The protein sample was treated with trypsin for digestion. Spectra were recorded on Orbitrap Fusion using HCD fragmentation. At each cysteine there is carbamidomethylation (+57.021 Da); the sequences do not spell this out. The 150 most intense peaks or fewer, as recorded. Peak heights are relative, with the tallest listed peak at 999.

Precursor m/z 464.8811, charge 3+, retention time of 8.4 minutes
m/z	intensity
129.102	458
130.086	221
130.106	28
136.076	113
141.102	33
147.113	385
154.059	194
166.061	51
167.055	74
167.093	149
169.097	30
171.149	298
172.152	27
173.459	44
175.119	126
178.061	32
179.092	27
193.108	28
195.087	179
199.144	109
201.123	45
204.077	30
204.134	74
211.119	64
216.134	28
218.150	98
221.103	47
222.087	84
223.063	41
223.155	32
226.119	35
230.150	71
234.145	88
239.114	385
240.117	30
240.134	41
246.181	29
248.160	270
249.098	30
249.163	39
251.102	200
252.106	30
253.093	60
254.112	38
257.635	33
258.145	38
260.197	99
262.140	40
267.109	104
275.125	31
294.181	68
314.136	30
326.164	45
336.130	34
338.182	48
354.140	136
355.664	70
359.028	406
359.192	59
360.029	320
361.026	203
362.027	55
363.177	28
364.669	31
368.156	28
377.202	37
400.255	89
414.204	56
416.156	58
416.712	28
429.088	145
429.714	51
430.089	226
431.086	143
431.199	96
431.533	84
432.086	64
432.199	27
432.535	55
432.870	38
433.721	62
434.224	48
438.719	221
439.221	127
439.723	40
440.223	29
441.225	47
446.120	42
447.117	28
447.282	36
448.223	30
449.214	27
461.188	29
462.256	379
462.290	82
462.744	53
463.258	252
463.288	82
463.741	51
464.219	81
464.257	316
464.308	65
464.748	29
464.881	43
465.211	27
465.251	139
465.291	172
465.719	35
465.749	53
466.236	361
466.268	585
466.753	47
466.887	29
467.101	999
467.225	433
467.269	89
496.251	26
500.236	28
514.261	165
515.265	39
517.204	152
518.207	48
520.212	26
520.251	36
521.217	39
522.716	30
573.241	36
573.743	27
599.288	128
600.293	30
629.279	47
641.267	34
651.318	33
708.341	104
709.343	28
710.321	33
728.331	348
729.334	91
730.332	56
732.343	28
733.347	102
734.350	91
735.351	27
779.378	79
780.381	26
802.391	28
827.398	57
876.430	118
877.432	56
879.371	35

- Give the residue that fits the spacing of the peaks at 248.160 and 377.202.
  The residue mass of glutamate (E) is 129.043, which matches the gap of 129.042.

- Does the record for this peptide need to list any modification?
  No, none to report.

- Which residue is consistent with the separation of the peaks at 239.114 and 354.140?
  The spacing comes out at 115.026. That corresponds to aspartate (D), residue mass 115.027.

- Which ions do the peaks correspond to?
  y1 at 147.11; y2 at 248.16; y3 at 377.20; y4 at 514.26; y4(2+) at 257.64; y5 at 651.32; y5(2+) at 326.16; y6 at 708.34; y7 at 779.38; y8 at 876.43; y8(2+) at 438.72; y9(2+) at 520.25; y11(3+) at 431.20; b2 at 239.11; b3 at 354.14; b4 at 517.20; b8 at 879.37; b10(2+) at 573.24; y1-H2O at 129.10; y1-NH3 at 130.09; y2-H2O at 230.15; y3-H2O at 359.19; y4-H2O at 496.25; y8-H2O(2+) at 429.71; b2-H2O at 221.10; b3-H2O at 336.13; a2 at 211.12; precursor(3+) at 464.88; internal PAG at 226.12; internal PAGH at 363.18; internal HET at 368.16; internal HDY at 416.16; internal GHHE at 461.19; internal PAGHH at 500.24; internal PAGHHE at 629.28; Imm-Y at 136.08; y1-H2O isotope at 130.11; b2 isotope at 240.12; y2 isotope at 249.16; y11(3+) isotope at 431.53; y8(2+) isotope at 439.22; y8(2+) 2nd isotope at 439.72; y8(2+) 3rd isotope at 440.22; precursor(3+) isotope at 465.21; y4 isotope at 515.27; b4 isotope at 518.21; b10(2+) isotope at 573.74; y6 isotope at 709.34; y7 isotope at 780.38; y8 isotope at 877.43

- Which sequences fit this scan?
  THDYPAGHHETK
ID confidence: near certain, 99%
Other contenders: none